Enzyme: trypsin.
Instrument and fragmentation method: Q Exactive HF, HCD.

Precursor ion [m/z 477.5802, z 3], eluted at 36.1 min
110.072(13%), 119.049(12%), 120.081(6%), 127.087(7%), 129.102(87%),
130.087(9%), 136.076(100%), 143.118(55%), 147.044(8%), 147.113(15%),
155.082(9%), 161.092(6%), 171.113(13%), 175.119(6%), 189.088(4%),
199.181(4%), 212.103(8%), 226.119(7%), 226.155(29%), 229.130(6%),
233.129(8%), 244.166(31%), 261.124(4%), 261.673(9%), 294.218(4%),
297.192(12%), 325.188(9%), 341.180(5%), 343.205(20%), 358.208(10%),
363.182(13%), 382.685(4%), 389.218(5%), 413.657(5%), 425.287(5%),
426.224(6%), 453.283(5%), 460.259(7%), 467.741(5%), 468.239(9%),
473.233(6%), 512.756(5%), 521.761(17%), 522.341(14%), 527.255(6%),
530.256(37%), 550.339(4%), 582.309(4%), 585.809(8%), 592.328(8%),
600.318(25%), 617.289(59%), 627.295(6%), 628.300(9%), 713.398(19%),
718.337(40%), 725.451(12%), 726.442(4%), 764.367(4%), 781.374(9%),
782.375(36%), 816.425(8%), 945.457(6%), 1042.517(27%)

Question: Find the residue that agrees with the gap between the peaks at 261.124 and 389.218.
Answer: The step is 128.094; lysine (K) has residue mass 128.095 and matches it.

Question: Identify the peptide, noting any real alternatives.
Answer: YPKPGGITSGDNPK
Match confidence: secure

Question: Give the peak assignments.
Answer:
y1 147.113
y2 244.166
y3 358.208
y4 473.233
y5 530.256
y6 617.289
y7 718.337
y10 945.457
y11 1042.517
y11(2+) 521.761
y12(2+) 585.809
b2 261.124
b3 389.218
b6 600.318
b7 713.398
y1-18 129.102
y1-17 130.087
y2-18 226.155
y3-17 341.180
y11-18(2+) 512.756
b6-18 582.309
a2 233.129
int(PG-28) 127.087
int(GI-28) 143.118
int(PG) 155.082
int(TS-28) 161.092
int(GI) 171.113
int(TS) 189.088
int(NP) 212.103
int(PGGI) 325.188
Y immonium 136.076

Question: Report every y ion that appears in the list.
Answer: y1, y2, y3, y4, y5, y6, y7, y10, y11 and y12.

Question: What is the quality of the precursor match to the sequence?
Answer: Compared with the calculated m/z (477.5807), the error amounts to -1.0 ppm.

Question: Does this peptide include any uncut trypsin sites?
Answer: No, none.